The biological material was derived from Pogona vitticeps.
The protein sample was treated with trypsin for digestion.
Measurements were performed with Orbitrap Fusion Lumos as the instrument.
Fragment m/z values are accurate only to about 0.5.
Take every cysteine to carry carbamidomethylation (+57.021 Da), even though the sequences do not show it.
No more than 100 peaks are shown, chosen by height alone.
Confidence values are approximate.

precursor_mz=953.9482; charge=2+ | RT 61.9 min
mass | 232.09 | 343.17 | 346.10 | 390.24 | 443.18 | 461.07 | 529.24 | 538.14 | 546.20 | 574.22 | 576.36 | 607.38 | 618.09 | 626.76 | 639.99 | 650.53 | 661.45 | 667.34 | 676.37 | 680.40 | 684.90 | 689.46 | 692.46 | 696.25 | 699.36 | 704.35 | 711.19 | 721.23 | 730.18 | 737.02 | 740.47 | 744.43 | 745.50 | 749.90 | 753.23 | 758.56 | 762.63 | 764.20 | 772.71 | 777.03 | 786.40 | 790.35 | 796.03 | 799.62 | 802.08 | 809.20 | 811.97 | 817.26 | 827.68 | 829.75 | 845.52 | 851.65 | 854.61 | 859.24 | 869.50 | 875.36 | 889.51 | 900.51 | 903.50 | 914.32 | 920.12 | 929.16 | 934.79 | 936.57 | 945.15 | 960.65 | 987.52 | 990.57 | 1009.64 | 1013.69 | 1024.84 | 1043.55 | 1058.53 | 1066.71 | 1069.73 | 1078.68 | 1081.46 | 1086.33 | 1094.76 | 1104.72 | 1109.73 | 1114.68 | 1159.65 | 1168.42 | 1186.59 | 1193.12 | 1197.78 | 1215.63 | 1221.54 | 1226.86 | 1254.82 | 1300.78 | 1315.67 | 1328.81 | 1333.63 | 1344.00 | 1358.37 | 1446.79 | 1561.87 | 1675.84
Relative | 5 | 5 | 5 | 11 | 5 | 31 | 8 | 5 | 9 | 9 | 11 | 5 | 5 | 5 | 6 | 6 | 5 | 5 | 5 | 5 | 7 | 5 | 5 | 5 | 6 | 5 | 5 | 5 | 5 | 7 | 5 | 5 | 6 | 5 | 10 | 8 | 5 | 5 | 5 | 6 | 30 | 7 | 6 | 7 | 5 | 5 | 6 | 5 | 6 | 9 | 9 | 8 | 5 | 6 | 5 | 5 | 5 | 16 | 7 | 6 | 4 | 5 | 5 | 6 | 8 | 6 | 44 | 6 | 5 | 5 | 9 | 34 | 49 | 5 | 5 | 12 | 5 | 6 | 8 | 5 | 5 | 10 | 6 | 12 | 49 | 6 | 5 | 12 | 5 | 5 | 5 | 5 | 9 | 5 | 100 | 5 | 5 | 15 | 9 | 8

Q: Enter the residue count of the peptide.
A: A total of 16 residues.

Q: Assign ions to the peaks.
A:
390.24: y_3 +QSR
576.36: y_4 +W
689.46: y_5 +L
786.40: y_6 +P
900.51: y_7 +N
987.52: y_8 +S
1058.53: y_9 +A
1186.59: y_10 +Q
1333.63: y_11 +F
667.34: y_11²⁺
1446.79: y_12 +I
1561.87: y_13 +D
1675.84: y_14 +N
232.09: b_2 +CA
346.10: b_3 +N
461.07: b_4 +D
574.22: b_5 +I
721.23: b_6 +F
1315.67: y_11-H2O
443.18: b_4-H2O
704.35: b_6-NH3
546.20: a_5

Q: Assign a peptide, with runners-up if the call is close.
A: CANDIFQASNPLWQSR
Posterior probability: 0.99

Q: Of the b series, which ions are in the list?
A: b2, b3, b4, b5 and b6.

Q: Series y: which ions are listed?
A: y3, y4, y5, y6, y7, y8, y9, y10, y11, y12, y13 and y14.

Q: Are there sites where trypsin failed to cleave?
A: There are none.

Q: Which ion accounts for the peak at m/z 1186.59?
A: The ion at m/z 1186.59 is y_10, corresponding to the last 10 residues (QASNPLWQSR), charge 1+.